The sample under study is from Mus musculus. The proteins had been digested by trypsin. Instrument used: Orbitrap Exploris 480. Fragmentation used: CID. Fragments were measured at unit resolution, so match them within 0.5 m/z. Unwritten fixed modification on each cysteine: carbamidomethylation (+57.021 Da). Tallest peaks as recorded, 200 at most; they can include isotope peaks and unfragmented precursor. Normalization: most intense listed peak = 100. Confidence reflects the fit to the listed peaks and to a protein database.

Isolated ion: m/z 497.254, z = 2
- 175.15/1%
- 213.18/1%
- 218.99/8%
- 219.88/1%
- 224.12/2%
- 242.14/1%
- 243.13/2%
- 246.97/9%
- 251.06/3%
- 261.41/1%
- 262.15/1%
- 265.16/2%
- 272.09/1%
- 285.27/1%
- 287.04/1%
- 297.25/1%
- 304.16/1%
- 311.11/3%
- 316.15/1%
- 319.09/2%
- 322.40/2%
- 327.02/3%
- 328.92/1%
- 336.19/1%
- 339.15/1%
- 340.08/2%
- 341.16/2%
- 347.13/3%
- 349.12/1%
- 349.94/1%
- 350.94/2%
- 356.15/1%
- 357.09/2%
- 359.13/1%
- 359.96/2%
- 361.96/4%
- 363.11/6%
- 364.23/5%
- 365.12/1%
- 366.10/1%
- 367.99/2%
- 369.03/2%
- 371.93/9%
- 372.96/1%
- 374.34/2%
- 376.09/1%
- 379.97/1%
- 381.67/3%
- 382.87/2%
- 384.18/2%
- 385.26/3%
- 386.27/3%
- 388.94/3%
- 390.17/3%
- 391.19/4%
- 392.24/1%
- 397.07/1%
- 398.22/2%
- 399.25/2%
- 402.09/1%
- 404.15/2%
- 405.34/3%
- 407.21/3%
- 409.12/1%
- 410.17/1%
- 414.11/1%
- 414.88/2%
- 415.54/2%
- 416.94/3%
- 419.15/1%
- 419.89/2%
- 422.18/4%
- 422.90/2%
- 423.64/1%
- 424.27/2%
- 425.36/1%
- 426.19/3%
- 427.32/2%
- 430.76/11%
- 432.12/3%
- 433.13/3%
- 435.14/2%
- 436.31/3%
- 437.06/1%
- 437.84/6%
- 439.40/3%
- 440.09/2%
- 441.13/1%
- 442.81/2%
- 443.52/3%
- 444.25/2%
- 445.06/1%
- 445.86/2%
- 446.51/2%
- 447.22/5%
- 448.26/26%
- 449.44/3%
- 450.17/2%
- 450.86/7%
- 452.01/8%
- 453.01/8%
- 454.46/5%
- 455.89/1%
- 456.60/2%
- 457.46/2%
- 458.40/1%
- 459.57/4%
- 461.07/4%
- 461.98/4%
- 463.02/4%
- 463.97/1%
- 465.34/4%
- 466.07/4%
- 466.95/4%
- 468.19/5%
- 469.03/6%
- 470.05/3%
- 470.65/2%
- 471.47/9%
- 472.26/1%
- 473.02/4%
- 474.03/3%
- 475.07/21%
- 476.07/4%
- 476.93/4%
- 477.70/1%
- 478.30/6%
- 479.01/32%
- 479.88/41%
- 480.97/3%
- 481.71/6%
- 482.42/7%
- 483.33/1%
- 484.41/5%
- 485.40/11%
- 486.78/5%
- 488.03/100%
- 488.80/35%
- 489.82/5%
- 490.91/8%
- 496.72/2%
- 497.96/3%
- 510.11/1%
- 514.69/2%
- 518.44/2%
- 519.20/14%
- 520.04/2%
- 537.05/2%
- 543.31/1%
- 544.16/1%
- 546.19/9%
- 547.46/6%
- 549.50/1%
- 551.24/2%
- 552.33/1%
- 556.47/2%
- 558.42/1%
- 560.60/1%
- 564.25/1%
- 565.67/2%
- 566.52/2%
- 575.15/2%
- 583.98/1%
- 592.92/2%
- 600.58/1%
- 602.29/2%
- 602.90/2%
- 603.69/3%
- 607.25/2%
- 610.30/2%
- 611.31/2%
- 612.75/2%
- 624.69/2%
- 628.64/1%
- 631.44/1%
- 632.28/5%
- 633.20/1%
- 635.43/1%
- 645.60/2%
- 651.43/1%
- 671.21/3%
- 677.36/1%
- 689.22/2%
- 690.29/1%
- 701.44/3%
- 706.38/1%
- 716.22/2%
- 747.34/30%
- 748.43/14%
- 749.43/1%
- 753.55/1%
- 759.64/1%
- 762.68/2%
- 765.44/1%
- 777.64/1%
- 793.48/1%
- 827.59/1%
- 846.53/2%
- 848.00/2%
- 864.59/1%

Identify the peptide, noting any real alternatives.
FVDLAGSER (0.95)

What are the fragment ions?
246.97 -> b2 | 391.19 -> y3 | 392.24 -> y3 M+1 | 448.26 -> y4 | 449.44 -> y4 M+1 | 475.07 -> b4 | 476.07 -> b4 M+1 | 488.03 -> precursor-18^2+ | 519.20 -> y5 | 520.04 -> y5 M+1 | 546.19 -> b5 | 632.28 -> y6 | 633.20 -> y6 M+1 | 747.34 -> y7 | 748.43 -> y7 M+1

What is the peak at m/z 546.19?
m/z 546.19 is b5: the first 5 residues (FVDLA), charge 1+.

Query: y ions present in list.
y3, y4, y5, y6 and y7.

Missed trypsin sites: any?
None present.

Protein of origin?
Kinesin-like protein KIF21A (Kif21a, Q9QXL2), residues 272 to 280; it is shared, with other genes numbering 3.